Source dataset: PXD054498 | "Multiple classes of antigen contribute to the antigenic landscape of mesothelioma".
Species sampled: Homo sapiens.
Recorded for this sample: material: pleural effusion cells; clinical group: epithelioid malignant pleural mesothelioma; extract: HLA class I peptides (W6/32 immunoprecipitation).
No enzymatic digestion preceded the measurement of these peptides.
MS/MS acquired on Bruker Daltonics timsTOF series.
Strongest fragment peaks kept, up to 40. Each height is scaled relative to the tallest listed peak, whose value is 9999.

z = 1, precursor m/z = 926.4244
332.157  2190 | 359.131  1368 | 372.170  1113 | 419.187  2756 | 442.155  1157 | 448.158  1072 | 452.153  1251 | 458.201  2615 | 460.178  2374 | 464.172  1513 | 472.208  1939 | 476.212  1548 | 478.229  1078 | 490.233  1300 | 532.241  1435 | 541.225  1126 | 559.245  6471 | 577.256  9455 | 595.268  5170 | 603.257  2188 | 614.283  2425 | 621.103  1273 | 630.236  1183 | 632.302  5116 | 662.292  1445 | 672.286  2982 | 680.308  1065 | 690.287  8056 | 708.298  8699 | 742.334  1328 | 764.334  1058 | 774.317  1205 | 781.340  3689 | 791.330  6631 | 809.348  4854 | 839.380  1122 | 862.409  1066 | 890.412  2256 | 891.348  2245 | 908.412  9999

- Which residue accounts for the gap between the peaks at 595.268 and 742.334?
  The residue mass of phenylalanine (F) is 147.068, which matches the gap of 147.066.

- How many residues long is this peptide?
  9 residues in total.

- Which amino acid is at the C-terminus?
  V = valine.

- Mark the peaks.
  y6 595.27, y7 742.33, y8 839.38, b3 332.16, b4 419.19, b5 476.21, b6 577.26, b7 708.30, b8 809.35, y5-H2O 490.23, b5-H2O 458.20, b6-H2O 559.25, b7-H2O 690.29, b8-H2O 791.33, a7 680.31, a8 781.34, p-H2O 908.41

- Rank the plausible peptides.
  SPFSGTMTV - confident, 99%

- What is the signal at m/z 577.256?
  The signal at m/z 577.256 corresponds to b6, namely the first 6 residues (SPFSGT), charge 1+.

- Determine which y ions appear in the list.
  y6, y7 and y8.

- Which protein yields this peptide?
  Serine-rich coiled-coil domain-containing protein 2 (CCSER2, Q9H7U1), residues 328 to 336.